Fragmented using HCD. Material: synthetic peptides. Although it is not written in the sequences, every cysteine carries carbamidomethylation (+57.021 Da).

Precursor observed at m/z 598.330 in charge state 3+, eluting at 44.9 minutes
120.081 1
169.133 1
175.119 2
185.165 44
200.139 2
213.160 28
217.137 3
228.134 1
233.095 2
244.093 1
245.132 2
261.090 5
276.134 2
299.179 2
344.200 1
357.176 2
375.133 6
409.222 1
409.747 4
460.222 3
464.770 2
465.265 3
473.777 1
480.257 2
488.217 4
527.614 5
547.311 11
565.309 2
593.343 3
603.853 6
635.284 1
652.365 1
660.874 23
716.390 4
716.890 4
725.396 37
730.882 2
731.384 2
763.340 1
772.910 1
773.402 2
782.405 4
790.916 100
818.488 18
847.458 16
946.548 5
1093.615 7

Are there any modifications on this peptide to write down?
No modifications to list.

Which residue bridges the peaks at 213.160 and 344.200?
With a residue mass of 131.040, methionine (M) matches the gap of 131.040.

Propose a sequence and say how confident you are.
VLMENIFQPKLAAYR
Reliability: very strong, 99%
Lower-ranked matches: none close

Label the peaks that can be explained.
* 790.916 = y13(2+)
* 185.165 = a2
* 725.396 = y12(2+)
* 213.160 = b2
* 660.874 = y11(2+)
* 818.488 = y7
* 847.458 = y14(2+)
* 547.311 = y9(2+)
* 1093.615 = y9
* 375.133 = internal-MEN
* 603.853 = y10(2+)
* 946.548 = y8
* 527.614 = y13(3+)
* 261.090 = internal-ME
* 716.890 = y12-H2O(2+) iso1
* 716.390 = y12-H2O(2+)
* 488.217 = internal-LMEN
* 782.405 = y13-NH3(2+)
* 409.747 = y7(2+)
* 465.265 = y8-NH3(2+)
* 217.137 = internal-LM-CO
* 593.343 = y5
* 480.257 = y4
* 233.095 = internal-ME-CO
* 276.134 = internal-FQ
* 175.119 = y1
* 200.139 = internal-NI-CO
* 245.132 = internal-LM
* 565.309 = y14(3+)
* 357.176 = internal-ENI
* 473.777 = y8(2+)
* 344.200 = b3
* 244.093 = internal-EN
* 120.081 = imm F
* 228.134 = internal-NI
* 409.222 = y3
* 652.365 = y11-NH3(2+)